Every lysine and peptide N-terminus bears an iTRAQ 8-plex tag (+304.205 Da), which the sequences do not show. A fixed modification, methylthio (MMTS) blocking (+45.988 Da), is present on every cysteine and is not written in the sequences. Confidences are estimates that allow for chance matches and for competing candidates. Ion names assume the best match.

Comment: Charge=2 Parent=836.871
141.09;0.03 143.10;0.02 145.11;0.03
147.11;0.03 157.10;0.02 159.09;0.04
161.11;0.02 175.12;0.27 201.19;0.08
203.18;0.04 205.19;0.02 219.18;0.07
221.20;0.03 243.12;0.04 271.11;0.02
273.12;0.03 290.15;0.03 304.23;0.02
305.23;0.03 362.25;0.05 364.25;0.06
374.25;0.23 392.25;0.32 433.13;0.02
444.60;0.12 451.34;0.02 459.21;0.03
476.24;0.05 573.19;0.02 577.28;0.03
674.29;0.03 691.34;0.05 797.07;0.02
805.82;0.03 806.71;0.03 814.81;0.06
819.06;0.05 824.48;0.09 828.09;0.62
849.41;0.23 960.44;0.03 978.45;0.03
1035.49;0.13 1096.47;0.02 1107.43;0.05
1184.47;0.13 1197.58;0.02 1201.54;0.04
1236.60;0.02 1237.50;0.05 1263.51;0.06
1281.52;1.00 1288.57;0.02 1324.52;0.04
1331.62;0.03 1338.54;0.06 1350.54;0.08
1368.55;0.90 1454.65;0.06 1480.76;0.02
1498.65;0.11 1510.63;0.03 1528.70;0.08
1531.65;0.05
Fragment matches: {"y1 +R": 175.12, "y2 +D": 290.15, "y3 +W": 476.24, "y4 +T": 577.28, "y5 +N": 691.34, "y7 +GT": 849.41, "y8 +E": 978.45, "y9 +G": 1035.49, "y10 +C": 1184.47, "y11 +P": 1281.52, "b1 +S": 392.25, "b5": 824.48, "b8 +GTN": 1096.47, "b9 +T": 1197.58, "b11 +WD": 1498.65, "y1-H2O": 157.10, "y2-NH3": 273.12, "y3-NH3": 459.21, "y5-NH3": 674.29, "y8-H2O": 960.44, "y11-H2O": 1263.51, "b11-H2O": 1480.76, "a1": 364.25, "prec-H2O(2+)": 828.09, "immonium W": 159.09}
Matches: {"SPCGEGTNTWDR": 0.99}
Modified residues: only the fixed ones
Monoisotopic mass: 1671.7288 Da
Intensity explained: 57%
Cleavages seen: 10 of 11
Stretches of unproven order: G6-T7

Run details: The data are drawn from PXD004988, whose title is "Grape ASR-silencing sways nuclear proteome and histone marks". This sample is of Vitis vinifera origin. Sample conditions: strain: 41B embryogenic cell line; material: nuclei of embryogenic suspension cells; medium: half-strength MS medium with glycerol, maltose and naphthoxyacetic acid; extract: NaCl fraction (nucleosolic proteins); itraq mix: wild type (4 channels) and VvMSA-RNAi (4 channels). Enzymatic digestion was performed using trypsin. Spectrometer: LTQ Orbitrap Velos. MS2 resolution: low (0.5 m/z tolerance).